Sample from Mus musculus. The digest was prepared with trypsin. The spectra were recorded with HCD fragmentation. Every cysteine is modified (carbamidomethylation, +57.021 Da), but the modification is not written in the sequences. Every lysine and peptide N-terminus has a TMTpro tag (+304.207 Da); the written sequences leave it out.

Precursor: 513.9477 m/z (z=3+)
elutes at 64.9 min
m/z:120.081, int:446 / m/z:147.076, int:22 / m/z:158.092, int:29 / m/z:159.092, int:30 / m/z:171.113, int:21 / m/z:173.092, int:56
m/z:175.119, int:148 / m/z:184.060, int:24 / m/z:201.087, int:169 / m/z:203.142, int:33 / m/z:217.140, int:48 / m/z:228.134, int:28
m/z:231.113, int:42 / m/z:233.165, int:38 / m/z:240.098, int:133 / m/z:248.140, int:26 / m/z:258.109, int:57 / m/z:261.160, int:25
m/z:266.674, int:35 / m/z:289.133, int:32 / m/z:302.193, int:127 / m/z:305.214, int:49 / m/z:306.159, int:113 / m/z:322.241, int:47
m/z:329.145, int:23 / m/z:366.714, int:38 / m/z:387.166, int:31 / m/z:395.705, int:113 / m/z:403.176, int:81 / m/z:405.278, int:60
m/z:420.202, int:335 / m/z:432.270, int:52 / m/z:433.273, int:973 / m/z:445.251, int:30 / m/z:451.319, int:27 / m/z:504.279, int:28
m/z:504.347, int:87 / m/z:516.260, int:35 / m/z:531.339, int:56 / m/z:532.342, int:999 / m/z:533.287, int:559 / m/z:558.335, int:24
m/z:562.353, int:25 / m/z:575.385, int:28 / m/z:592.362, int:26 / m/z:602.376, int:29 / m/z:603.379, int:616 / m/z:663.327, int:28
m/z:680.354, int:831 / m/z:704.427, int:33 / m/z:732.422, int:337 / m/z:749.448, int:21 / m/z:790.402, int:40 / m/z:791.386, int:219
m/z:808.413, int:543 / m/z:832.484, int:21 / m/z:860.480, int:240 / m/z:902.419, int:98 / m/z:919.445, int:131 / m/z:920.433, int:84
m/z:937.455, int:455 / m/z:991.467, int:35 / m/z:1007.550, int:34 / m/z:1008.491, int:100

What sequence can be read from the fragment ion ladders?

The precursor appears at m/z 513.9477 with charge 3+; its neutral mass is 1538.821 Da.

y ions read from the C-terminal end; the starting point is water plus a proton (19.018):
y1 175.119: +156.101 = R
y2 306.159: +131.040 = M
y3 420.202: +114.043 = N
y4 533.287: +113.085 = L/I
y5 680.354: +147.067 = F
y6 808.413: +128.059 = Q
y7 937.455: +129.042 = E
y8 1008.491: +71.036 = A
Final y -> MH+: 531.34 = a gap that could be A + R, or L/I + N, or Q + V, after taking off the terminal +304.21

From a start of one proton (1.007), the b ions read from the N-terminal end:
b1 433.273: +432.266 = Q with the terminal +304.21
b2 532.342: +99.069 = V
b3 603.379: +71.037 = A
b4 732.422: +129.043 = E
b5 860.480: +128.058 = Q
b6 1007.550: +147.070 = F

The peptide QVAEQFLNMR is the match, with a theoretical mass of 1538.820 Da. The masses do not tell L from I, so that choice is not read from the ladders.

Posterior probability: 99%
Ions assigned: 175.119 = y1, 306.159 = y2, 420.202 = y3, 533.287 = y4, 680.354 = y5, 808.413 = y6, 937.455 = y7, 1008.491 = y8, 433.273 = b1, 532.342 = b2, 603.379 = b3, 732.422 = b4, 860.480 = b5, 1007.550 = b6, 158.092 = y1-17, 289.133 = y2-17, 403.176 = y3-17, 516.260 = y4-17, 663.327 = y5-17, 791.386 = y6-17, 919.445 = y7-18, 920.433 = y7-17, 991.467 = y8-17, 405.278 = a1, 504.347 = a2, 575.385 = a3, 704.427 = a4, 832.484 = a5, 171.113 = int VA, 173.092 = int AE-28, 201.087 = int AE, 228.134 = int LN, 233.165 = int FL-28, 240.098 = int EQ-18, 258.109 = int EQ, 261.160 = int FL, 329.145 = int AEQ, 120.081 = F immonium, 305.214 = cleaved tag